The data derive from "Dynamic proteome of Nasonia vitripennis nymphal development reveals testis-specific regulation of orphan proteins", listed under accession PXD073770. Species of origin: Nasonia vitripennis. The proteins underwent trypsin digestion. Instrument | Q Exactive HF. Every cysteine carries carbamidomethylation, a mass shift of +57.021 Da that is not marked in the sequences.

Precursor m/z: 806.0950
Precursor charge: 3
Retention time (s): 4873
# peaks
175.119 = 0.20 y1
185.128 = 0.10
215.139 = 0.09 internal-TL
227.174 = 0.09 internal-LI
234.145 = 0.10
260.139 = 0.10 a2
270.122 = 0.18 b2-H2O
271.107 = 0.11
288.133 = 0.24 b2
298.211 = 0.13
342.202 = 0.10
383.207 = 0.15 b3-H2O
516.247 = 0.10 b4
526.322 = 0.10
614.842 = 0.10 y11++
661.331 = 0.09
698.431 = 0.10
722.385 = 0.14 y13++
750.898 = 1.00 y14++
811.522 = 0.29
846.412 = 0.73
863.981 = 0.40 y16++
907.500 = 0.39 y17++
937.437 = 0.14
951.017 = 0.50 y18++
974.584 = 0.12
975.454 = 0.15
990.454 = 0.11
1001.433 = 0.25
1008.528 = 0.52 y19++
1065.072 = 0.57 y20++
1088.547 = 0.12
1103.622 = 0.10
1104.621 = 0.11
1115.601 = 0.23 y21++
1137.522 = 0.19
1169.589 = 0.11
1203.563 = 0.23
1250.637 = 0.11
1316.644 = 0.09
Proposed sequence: WTLDSSLIGTNPGLGFRPISER
Estimated probability: 0.90
Modifications: none
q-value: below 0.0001
Protein's organism: Nasonia vitripennis
Neutral mass: 2415.263 Da
Order taken from the database: T10-N11, P12-E21
Likely also present: FIRLPAIYEM[Oxidation]YPNM[Oxidation]FFDSK (3+), giving y2 at 234.145 | b6 at 698.431 | b7 at 811.522 | b8 at 974.584 | y8 at 1001.433 | b9 at 1103.622